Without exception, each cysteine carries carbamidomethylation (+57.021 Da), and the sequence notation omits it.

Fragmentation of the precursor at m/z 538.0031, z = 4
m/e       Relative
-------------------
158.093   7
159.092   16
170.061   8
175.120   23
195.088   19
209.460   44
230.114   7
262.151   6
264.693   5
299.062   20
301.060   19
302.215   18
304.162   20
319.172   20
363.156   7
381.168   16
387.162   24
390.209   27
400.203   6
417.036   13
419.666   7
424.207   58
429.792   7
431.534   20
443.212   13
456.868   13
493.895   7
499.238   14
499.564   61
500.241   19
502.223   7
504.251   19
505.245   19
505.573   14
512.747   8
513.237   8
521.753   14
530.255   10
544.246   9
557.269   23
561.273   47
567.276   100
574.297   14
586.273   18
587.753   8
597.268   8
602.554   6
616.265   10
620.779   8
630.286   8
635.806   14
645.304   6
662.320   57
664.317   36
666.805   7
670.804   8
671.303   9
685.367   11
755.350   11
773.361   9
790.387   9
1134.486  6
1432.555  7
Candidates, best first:
* RDDLGKGGNEESTQTGNAGSR 99%
Modified residues: none; Calculated monoisotopic mass: 2147.9792 Da; Mass error: +1.9 ppm; Explained intensity: 37%; Precursor neutral mass: 2147.983 Da; Residues whose order the peaks leave open: R1-D3, N9-E10, S12-T13
Ion assignments: 175.120 -> y1; 262.151 -> y2; 319.172 -> y3; 390.209 -> y4; 504.251 -> y5; 561.273 -> y6; 662.320 -> y7; 790.387 -> y8; 387.162 -> b3; 500.241 -> b4; 557.269 -> b5; 685.367 -> b6; 400.203 -> b8++; 521.753 -> b10++; 586.273 -> b11++; 530.255 -> b15+++; 158.093 -> y1-NH3; 544.246 -> y6-NH3; 645.304 -> y7-NH3; 773.361 -> y8-NH3; 666.805 -> y13-H2O++; 512.747 -> b10-H2O++; 513.237 -> b10-NH3++; 620.779 -> b12-H2O++; 671.303 -> b13-H2O++

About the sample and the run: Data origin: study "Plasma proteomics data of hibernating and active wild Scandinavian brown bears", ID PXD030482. The sample comes from Ursus arctos arctos. Plasma proteomics of wild subadult Scandinavian brown bears sampled during hibernation (winter) and in the active state (summer). Paired winter and summer samples from the same bears allow identification of proteins linked to hibernation physiology. Experimental condition: material: blood plasma (EDTA); extract: 50K MWCO filter permeate. The protein sample was treated with trypsin for digestion. These are HCD spectra acquired on Q Exactive HF.